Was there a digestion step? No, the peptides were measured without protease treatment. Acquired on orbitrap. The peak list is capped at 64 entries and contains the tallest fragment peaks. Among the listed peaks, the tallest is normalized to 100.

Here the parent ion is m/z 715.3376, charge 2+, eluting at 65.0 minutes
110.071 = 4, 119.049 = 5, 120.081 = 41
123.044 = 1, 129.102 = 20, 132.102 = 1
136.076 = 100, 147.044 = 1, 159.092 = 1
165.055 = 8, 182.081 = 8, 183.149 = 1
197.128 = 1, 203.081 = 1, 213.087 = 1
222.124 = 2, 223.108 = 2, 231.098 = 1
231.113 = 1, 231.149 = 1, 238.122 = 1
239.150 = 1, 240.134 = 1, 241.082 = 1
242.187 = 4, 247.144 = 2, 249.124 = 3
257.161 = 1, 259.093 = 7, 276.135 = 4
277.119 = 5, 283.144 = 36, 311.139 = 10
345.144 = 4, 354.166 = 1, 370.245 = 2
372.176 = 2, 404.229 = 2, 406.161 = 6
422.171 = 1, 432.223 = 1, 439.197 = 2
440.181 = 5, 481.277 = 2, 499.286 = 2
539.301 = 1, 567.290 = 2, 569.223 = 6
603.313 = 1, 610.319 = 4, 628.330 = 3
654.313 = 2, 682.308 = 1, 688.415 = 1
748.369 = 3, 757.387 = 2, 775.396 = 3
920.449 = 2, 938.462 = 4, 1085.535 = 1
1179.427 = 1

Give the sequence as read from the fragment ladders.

The precursor, m/z 715.3376 with charge state 2+, has neutral mass 1428.661 Da.

The y-ion series, read from the C-terminus, with a start of 19.018 (water plus a proton):
y1 182.081: +163.063 = Y
y2 345.144: +163.063 = Y
y 748.369: +403.225 = residues not identified by this step
Gap between the last y ion and the whole peptide (MH+): 681.30 = residues not identified by this step

b ladder (N-terminus first), start = proton (1.007):
b2 311.139: +310.132 = perhaps F + Y (order unknown)
b3 440.181: +129.042 = E
b4 569.223: +129.042 = E
b5 682.308: +113.085 = L/I
b7 938.462: +256.154 = perhaps K + Q (order unknown)
b8 1085.535: +147.073 = F
How far from the last b ion to MH+ minus water? 326.12 = a mass that would fit Y + Y

Partial sequence: {310.132}EEL{256.154}FYY. L stands for leucine or isoleucine, which have the same mass.

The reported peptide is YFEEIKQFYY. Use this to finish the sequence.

YF weighs 310.132, for the gap of 310.132.
KQ weighs 256.154, for the gap of 256.154.
Whole peptide: calculated 1428.660 Da, measured 1428.661.

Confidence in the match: 99%
Peak annotations: 182.081: y1+ +Y; 345.144: y2+ +Y; 748.369: y5+ +KQF; 311.139: b2+ +YF; 440.181: b3+ +E; 569.223: b4+ +E; 682.308: b5+ +I; 938.462: b7+ +KQ; 1085.535: b8+ +F; 422.171: b3-H2O+; 920.449: b7-H2O+; 283.144: a2+; 654.313: a5+; 231.098: internal-EE-CO; 241.082: internal-EE-H2O; 242.187: internal-IK; 249.124: internal-FE-CO; 257.161: internal-KQ; 259.093: internal-EE; 276.135: internal-QF; 277.119: internal-FE; 354.166: internal-EEI-H2O; 370.245: internal-IKQ; 372.176: internal-EEI; 404.229: internal-KQF; 406.161: internal-FEE; 439.197: internal-QFY; 499.286: internal-EIKQ; 567.290: internal-KQFY; 120.081: immonium F; 136.076: immonium Y